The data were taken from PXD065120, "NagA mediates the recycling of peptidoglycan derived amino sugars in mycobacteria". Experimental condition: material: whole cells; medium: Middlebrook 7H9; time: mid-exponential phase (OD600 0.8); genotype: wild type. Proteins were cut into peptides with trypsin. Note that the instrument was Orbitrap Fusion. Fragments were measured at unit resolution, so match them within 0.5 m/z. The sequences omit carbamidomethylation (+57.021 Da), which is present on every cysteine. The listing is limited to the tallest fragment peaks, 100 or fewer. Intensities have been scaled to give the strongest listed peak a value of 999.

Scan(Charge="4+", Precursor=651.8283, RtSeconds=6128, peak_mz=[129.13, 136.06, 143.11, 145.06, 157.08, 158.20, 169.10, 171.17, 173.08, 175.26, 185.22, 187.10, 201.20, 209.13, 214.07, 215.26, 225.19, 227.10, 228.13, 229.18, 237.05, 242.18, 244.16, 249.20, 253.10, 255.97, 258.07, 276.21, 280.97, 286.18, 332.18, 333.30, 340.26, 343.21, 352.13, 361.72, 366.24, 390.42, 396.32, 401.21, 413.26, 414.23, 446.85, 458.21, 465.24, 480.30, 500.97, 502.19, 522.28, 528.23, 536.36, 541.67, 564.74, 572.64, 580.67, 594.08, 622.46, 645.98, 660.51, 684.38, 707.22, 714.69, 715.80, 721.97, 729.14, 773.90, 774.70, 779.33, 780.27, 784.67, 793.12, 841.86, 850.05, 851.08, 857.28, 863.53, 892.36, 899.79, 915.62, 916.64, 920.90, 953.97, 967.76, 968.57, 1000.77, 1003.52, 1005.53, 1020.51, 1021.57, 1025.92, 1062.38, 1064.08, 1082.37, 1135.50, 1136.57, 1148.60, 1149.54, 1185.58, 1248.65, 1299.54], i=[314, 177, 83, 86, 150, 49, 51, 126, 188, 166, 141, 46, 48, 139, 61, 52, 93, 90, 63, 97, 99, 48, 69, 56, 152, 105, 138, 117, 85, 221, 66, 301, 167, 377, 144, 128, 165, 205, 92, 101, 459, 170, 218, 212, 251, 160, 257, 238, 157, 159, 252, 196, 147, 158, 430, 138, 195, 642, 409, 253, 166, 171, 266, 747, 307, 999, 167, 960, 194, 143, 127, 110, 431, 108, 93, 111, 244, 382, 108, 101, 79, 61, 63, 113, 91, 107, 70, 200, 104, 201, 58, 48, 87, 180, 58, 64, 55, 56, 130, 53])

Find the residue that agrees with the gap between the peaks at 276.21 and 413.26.
gap=137.05; residue=histidine (H); residue mass=137.06

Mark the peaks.
145.06: a2, 157.08: y1-H2O, 173.08: b2, 175.26: y1, 258.07: a3 or y2-H2O, 276.21: y2, 286.18: b3, 333.30: y5++, 343.21: b4, 361.72: y6++, 390.42: y7++, 413.26: y3, 414.23: y3 isotope, 528.23: y4, 645.98: y17+++, 660.51: y12++, 721.97: y19+++, 729.14: y13++, 773.90: y21+++, 779.33: y7, 780.27: y7 isotope, 793.12: b15++, 850.05: y15++, 857.28: b16++, 892.36: y8, 899.79: y16++, 1003.52: y9-NH3, 1020.51: y9, 1021.57: y9 isotope, 1082.37: y19++, 1135.50: y10, 1136.57: y10 isotope, 1148.60: b11, 1149.54: b11 isotope, 1248.65: y11

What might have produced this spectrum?
DGLGVLDHVLEHALDQLGGHDHTR, confident

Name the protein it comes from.
Molybdenum cofactor synthesis domain protein (MSMEG_5702, A0R447), residues 142 to 165; the same sequence is also encoded elsewhere (other genes: 1).

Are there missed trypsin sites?
No missed cleavages.

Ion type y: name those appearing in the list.
y1, y2, y3, y4, y5, y6, y7, y8, y9, y10, y11, y12, y13, y15, y16, y17, y19 and y21.